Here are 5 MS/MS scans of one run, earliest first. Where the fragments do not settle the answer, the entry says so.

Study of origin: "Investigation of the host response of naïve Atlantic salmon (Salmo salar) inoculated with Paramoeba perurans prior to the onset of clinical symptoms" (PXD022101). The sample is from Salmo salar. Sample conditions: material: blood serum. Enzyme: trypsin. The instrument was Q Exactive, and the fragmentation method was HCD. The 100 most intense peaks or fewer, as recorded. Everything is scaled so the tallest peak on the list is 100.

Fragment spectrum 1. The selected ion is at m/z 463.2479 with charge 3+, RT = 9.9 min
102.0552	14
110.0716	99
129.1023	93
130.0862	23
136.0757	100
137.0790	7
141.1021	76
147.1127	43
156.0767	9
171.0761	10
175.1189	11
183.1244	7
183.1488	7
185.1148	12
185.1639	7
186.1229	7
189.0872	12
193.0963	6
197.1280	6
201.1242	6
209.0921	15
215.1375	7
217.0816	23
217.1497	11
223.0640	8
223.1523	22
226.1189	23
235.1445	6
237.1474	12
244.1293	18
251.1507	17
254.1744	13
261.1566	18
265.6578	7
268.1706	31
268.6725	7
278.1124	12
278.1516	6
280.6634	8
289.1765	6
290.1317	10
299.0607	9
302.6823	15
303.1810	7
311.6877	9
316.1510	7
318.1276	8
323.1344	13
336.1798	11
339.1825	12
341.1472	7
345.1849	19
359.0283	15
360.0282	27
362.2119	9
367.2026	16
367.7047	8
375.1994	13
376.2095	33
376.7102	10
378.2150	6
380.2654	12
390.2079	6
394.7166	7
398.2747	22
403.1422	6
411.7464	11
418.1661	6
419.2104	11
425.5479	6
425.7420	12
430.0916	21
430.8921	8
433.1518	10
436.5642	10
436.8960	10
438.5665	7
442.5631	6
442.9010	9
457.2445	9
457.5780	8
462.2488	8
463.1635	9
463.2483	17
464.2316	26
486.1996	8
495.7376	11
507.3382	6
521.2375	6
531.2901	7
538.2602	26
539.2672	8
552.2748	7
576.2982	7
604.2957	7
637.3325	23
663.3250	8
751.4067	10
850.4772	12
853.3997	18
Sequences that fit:
- K[Carbamidomethyl]VLHSEVYNNK (prob. 60%)
- [Carbamidomethyl]-KVLHSEVYNNK (prob. 25%)
The doubt is over which residue is modified.
Peak assignments (best match):
m/z 147.1127: y1 +K
m/z 261.1566: y2 +N
m/z 375.1994: y3 +N
m/z 538.2602: y4 +Y
m/z 637.3325: y5 +V
m/z 853.3997: y7 +SE
m/z 495.7376: y8++ +H
m/z 552.2748: y9++ +L
m/z 398.2747: b3 +K[Carbamidomethyl]VL
m/z 268.1706: b4++ +H
m/z 311.6877: b5++ +S
m/z 751.4067: b6 +E
m/z 376.2095: b6++
m/z 850.4772: b7 +V
m/z 425.7420: b7++
m/z 129.1023: y1-H2O
m/z 130.0862: y1-NH3
m/z 244.1293: y2-NH3
m/z 521.2375: y4-NH3
m/z 380.2654: b3-H2O
m/z 302.6823: b5-H2O++
m/z 367.2026: b6-H2O++
m/z 457.2445: parent-H2O+++
m/z 463.2483: parent+++
m/z 189.0872: int SE-CO
m/z 217.0816: int SE
m/z 251.1507: int LH
m/z 278.1124: int YN
m/z 316.1510: int SEV
m/z 102.0552: E immonium
m/z 110.0716: H immonium
m/z 136.0757: Y immonium
m/z 137.0790: Y immonium 13C
m/z 268.6725: b4++ 13C
m/z 303.1810: b5-H2O++ 13C
m/z 367.7047: b6-H2O++ 13C
m/z 376.7102: b6++ 13C
m/z 457.5780: parent-H2O+++ 13C
m/z 539.2672: y4 13C

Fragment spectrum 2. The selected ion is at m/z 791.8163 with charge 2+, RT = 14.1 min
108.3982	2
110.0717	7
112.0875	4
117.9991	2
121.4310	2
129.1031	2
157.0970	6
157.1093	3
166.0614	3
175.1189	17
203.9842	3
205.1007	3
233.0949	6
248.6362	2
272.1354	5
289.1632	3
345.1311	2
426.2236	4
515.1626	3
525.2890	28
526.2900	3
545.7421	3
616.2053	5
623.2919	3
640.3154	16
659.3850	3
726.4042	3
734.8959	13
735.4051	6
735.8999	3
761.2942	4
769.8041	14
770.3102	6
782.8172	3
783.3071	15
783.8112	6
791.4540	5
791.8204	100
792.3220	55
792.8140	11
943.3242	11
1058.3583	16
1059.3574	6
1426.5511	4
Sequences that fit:
- TMMEQNADDVHNR with a sodium ion in place of a proton (+21.982 Da); the site is not settled (prob. 90%)
Peak assignments:
m/z 175.1189: y1 +R
m/z 289.1632: y2 +N
m/z 426.2236: y3 +H
m/z 525.2890: y4 +V
m/z 640.3154: y5 +D
m/z 233.0949: b2 +TM
m/z 515.1626: b4 +ME[Cation:Na]
m/z 943.3242: b8
m/z 1058.3583: b9 +D
m/z 157.1093: y1-H2O
m/z 272.1354: y2-NH3
m/z 623.2919: y5-NH3
m/z 205.1007: a2
m/z 782.8172: parent-H2O++
m/z 783.3071: parent-NH3++
m/z 791.8204: parent++
m/z 110.0717: H immonium
m/z 112.0875: R-NH3 immonium
m/z 526.2900: y4 13C
m/z 783.8112: parent-NH3++ 13C
m/z 792.3220: parent++ 13C
m/z 1059.3574: b9 13C

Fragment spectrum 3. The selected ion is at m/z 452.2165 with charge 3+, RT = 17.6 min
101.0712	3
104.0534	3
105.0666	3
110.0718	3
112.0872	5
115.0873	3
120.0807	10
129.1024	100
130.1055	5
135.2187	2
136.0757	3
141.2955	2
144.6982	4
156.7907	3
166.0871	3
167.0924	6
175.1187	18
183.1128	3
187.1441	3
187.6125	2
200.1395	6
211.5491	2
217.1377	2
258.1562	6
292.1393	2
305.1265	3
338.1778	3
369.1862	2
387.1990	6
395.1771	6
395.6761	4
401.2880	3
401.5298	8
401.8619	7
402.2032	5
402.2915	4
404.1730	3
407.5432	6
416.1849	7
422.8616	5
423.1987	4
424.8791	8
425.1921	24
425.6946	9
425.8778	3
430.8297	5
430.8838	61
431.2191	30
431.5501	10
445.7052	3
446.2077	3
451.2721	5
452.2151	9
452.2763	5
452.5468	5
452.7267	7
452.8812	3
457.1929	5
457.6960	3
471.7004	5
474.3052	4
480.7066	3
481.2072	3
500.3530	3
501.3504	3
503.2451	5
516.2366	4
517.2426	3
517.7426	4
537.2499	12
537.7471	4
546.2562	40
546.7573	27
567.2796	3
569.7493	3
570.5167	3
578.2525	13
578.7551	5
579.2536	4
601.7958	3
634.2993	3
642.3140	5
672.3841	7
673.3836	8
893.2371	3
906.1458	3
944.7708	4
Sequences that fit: no confident match

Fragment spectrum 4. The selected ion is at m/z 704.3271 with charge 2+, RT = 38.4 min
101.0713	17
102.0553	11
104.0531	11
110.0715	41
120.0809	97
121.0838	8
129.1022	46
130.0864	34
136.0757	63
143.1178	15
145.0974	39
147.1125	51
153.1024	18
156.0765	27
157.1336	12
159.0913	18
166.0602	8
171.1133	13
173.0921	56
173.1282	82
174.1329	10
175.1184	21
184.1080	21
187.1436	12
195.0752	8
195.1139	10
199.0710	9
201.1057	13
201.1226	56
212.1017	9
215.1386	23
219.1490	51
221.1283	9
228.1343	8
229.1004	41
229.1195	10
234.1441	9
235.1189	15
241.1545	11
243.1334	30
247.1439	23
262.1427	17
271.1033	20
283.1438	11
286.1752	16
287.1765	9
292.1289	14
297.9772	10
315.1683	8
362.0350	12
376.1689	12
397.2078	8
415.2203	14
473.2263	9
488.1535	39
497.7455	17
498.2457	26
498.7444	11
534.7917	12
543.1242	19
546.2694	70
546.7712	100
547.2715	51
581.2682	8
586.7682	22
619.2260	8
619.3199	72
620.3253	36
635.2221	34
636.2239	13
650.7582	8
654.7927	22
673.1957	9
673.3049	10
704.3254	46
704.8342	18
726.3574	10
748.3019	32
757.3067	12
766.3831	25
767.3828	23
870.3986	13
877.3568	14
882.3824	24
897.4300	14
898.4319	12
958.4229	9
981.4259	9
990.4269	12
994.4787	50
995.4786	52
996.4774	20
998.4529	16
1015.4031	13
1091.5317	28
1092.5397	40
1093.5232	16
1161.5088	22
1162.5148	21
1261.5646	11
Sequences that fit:
- VFYQIGETWDK and a sodium ion in place of a proton (+21.982 Da), position not fixed by the fragments (prob. 75%)
- none of these (prob. 25%)
Peak assignments:
m/z 147.1125: y1 +K
m/z 262.1427: y2 +D
m/z 757.3067: y6
m/z 870.3986: y7 +I
m/z 998.4529: y8 +Q
m/z 1161.5088: y9 +Y
m/z 581.2682: y9++
m/z 654.7927: y10++ +F
m/z 247.1439: b2 +VF
m/z 1261.5646: b10
m/z 129.1022: y1-H2O
m/z 130.0864: y1-NH3
m/z 981.4259: y8-NH3
m/z 219.1490: a2
m/z 704.3254: parent++
m/z 101.0713: Q immonium
m/z 120.0809: F immonium
m/z 136.0757: Y immonium
m/z 159.0913: W immonium
m/z 121.0838: F immonium 13C
m/z 1162.5148: y9 13C

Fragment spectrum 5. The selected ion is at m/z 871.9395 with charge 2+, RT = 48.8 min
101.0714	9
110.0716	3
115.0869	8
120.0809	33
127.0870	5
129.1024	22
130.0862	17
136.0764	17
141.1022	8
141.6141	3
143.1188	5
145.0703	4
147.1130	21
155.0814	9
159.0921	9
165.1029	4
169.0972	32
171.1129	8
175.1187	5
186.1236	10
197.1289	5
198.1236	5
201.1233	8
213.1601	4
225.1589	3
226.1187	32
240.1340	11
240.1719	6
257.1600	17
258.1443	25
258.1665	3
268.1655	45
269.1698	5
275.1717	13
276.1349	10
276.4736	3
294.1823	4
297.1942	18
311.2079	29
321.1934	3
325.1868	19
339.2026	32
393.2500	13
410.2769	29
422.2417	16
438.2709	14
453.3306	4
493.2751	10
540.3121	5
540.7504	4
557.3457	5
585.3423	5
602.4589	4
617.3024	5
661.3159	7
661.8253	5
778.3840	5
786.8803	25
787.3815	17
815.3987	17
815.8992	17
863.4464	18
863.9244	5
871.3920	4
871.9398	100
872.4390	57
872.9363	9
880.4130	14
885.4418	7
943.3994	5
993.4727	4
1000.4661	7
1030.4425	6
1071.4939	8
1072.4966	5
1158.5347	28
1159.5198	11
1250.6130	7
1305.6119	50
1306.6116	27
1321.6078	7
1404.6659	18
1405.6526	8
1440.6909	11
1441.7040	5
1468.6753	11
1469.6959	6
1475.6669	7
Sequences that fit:
- LGPAVFSADIQEAFQK, carrying a sodium ion in place of a proton (+21.982 Da) at an undetermined site (prob. 90%)
Peak assignments:
m/z 147.1130: y1 +K
m/z 275.1717: y2 +Q
m/z 422.2417: y3 +F
m/z 493.2751: y4 +A
m/z 863.4464: y7 +IQE
m/z 1000.4661: y8 +D[Cation:Na]
m/z 1071.4939: y9 +A
m/z 1158.5347: y10 +S
m/z 1305.6119: y11 +F
m/z 1404.6659: y12 +V
m/z 786.8803: y14++ +PA
m/z 815.3987: y15++ +G
m/z 171.1129: b2 +LG
m/z 268.1655: b3 +P
m/z 339.2026: b4 +A
m/z 438.2709: b5 +V
m/z 585.3423: b6 +F
m/z 880.4130: b9 +SAD[Cation:Na]
m/z 1250.6130: b12 +IQE
m/z 129.1024: y1-H2O
m/z 130.0862: y1-NH3
m/z 257.1600: y2-H2O
m/z 258.1443: y2-NH3
m/z 778.3840: y14-NH3++
m/z 321.1934: b4-H2O
m/z 143.1188: a2
m/z 240.1719: a3
m/z 311.2079: a4
m/z 410.2769: a5
m/z 557.3457: a6
m/z 871.9398: parent++
m/z 127.0870: int GP-CO
m/z 141.1022: int PA-CO
m/z 155.0814: int GP
m/z 169.0972: int PA
m/z 226.1187: int GPA
m/z 276.1349: int FQ
m/z 325.1868: int GPAV
m/z 101.0714: Q immonium
m/z 120.0809: F immonium
m/z 269.1698: b3 13C
m/z 787.3815: y14++ 13C
m/z 815.8992: y15++ 13C
m/z 872.4390: parent++ 13C
m/z 872.9363: parent++ 13C2
m/z 1072.4966: y9 13C
m/z 1306.6116: y11 13C